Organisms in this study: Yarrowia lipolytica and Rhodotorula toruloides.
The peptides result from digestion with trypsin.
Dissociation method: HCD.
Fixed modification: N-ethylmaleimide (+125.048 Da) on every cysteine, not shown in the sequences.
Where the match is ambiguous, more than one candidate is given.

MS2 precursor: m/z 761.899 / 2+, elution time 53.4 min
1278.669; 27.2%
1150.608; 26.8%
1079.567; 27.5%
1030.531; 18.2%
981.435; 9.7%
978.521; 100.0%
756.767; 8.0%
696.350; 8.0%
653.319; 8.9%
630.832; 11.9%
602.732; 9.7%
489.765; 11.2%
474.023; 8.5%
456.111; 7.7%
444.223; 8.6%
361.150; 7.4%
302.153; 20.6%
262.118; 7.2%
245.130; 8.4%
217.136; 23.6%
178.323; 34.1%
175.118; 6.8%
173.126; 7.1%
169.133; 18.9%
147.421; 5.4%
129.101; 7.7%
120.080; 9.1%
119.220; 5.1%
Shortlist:
1. LMGAATPQLAYTASK [90%]
Elemental formula: C67H111N17O21S; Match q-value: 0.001; Observed mass: 1521.783 Da; Cleavage: one end was not made by the enzyme; Stretches of unproven order: L1-M2, P7-K15
Annotated peaks:
  129.101 y1-18
  217.136 a2
  245.130 b2
  302.153 b3
  444.223 b5
  489.765 y9(2+)
  630.832 y13-18(2+)
  696.350 y14-18(2+)
  978.521 y9
  1079.567 y10
  1150.608 y11
  1278.669 y13